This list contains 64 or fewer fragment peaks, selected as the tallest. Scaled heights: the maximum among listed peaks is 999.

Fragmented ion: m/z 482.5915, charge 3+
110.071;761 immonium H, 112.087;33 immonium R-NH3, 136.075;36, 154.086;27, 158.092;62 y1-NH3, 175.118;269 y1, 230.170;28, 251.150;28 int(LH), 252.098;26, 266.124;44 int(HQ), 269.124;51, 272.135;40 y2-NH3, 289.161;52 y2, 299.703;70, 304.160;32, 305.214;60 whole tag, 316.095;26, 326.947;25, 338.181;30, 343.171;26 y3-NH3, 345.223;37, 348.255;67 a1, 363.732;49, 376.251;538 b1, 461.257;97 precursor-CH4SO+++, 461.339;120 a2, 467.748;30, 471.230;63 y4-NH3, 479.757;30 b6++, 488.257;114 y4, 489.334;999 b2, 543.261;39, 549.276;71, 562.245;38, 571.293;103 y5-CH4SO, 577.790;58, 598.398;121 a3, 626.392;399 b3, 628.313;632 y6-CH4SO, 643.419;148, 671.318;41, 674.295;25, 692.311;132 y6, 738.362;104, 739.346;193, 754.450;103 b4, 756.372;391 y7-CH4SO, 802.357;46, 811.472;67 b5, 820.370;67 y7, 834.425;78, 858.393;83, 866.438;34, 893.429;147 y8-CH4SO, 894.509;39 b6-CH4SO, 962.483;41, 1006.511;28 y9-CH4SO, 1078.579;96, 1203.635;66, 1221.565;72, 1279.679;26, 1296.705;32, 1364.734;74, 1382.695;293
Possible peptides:
- (tmtpro)-ALHQGM(ox)QANR: 0.99
Mods: a TMTpro tag on the N-terminus and oxidation on M6
Molecular formula: C53[13C]7H101N19[15N]2O18S
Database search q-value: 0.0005
Protein: Glucose-6-phosphate 1-dehydrogenase X (G6pdx, Q00612)
Position in protein: 127-136
Organism: Mus musculus
Precursor neutral mass: 1444.753 Da
Peptide ends: one end was not made by the enzyme

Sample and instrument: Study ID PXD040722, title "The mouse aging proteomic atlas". Source organism: Mus musculus. Experimental condition: strain: C57BL/6J; genotype: wild type; mixed in run: ages 6, 15, 24 and 30 months. Digestion of the proteins employed trypsin. Tandem mass spectra were obtained on Orbitrap Fusion Lumos.